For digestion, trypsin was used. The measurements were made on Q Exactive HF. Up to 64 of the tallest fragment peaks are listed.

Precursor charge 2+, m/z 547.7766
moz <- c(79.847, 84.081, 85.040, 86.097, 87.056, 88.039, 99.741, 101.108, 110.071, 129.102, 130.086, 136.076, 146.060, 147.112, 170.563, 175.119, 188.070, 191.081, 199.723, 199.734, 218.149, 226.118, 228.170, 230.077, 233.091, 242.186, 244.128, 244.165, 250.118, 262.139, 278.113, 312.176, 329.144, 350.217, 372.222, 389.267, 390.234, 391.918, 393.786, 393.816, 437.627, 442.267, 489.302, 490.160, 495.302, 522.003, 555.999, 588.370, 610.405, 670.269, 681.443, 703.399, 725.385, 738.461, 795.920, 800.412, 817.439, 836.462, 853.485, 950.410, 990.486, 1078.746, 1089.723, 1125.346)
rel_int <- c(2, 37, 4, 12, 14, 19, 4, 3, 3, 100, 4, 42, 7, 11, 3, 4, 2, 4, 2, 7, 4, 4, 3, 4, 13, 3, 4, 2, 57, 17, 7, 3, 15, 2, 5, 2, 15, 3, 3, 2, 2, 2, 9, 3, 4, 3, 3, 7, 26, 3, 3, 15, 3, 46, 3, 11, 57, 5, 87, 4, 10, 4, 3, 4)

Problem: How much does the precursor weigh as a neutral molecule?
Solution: With 1.00728 as the proton mass, (m/z − 1.00728) × 2 = 1093.539 Da.

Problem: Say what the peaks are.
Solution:
y_1 +K 147.11
y_2 +D 262.14
y_3 +K 390.23
y_4 +V 489.30
y_5 +V 588.37
y_6 +D 703.40
y_7 +N 817.44
b_2 +NY 278.11
y_1-18 129.10
y_1-17 130.09
y_2-18 244.13
y_3-18 372.22
y_7-17 800.41
b_4-17 490.16
a_1 87.06
a_2 250.12
int NDV 329.14
int DVVK 442.27
imm. K-17 84.08
imm. D 88.04
imm. K 101.11
imm. Y 136.08

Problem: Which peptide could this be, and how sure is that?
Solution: NYNDVVKDK
Confidence: 99%

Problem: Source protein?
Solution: Protein disulfide-isomerase (G4LYC3), residues 370 to 378; it is shared, with other genes numbering 1.